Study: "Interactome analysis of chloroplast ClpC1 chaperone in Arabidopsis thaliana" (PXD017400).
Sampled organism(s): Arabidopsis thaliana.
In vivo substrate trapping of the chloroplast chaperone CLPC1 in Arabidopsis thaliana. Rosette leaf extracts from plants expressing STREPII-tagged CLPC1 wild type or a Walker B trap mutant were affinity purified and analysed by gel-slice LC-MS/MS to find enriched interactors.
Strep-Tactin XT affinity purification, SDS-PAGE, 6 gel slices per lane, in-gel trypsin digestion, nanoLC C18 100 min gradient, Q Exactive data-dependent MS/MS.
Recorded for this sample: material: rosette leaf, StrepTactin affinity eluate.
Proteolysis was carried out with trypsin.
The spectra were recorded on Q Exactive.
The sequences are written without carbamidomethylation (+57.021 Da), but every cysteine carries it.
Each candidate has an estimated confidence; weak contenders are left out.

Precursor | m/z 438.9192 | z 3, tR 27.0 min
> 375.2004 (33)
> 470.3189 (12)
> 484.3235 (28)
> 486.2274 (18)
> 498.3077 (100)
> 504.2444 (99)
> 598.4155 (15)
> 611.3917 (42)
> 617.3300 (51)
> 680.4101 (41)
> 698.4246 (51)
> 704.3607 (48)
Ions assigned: 375.2004 y3 | 498.3077 b4 | 504.2444 y4 | 611.3917 b5 | 617.3300 y5 | 680.4101 b6-H2O | 698.4246 b6 | 704.3607 y6
Candidate: RVLELSLEEAR
Reliability: 99%
Modifications: none; Elemental formula: C56H99N17O19; Calculated monoisotopic mass: 1313.7303 Da; Precursor mass error: +4.1 ppm; Observed mass: 1313.736 Da; Order not shown by the fragments: R1-E4, E9-R11